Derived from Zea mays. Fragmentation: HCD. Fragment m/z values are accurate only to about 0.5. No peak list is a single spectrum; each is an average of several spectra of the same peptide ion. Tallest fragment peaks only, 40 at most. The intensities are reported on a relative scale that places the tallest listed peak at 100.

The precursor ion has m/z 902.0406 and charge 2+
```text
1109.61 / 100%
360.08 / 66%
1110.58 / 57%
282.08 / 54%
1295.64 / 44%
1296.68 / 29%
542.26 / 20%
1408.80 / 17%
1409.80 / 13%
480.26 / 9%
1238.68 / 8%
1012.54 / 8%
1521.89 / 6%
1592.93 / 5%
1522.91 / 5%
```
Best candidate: PIALLGEPPLLSISNLR (confidence 90%)
Mods: none; Chemical formula: C83H143N21O23; Share of listed intensity explained: 80%; Bond coverage: 7 of 16; Residues whose order the peaks leave open: P1-I2, P9-R17
Annotation:
282.08 b3
480.26 a5
1012.54 y9
1109.61 y10
1110.58 y10 isotope
1238.68 y11
1295.64 y12
1296.68 y12 isotope
1408.80 y13
1409.80 y13 isotope
1521.89 y14
1522.91 y14 isotope
1592.93 y15